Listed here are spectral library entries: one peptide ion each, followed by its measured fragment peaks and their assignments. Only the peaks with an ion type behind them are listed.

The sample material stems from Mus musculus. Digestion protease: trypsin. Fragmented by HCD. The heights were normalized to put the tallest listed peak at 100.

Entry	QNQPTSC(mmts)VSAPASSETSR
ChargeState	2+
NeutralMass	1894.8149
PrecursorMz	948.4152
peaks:
175.119 <14> (y1),
225.098 <14> (b2-H2O),
226.082 <20> (b2-NH3),
243.109 <35> (b2),
353.156 <27> (b3-H2O),
354.141 <21> (b3-NH3),
371.168 <22> (b3),
552.241 <4> (b5-NH3),
579.277 <5> (y5),
818.367 <13> (y16-H2O²⁺),
834.395 <71> (y8),
905.433 <25> (y9),
939.412 <17> (precursor-H2O²⁺),
939.917 <23> (precursor-H2O²⁺ iso1),
992.464 <61> (y10),
1091.537 <17> (y11),
1240.524 <28> (y12),
1327.564 <22> (y13),
1428.611 <12> (y14),
1507.660 <6> (y15-H2O),
1525.660 <94> (y15),
1526.662 <100> (y15 iso1)
$$$$
Confidence: almost certain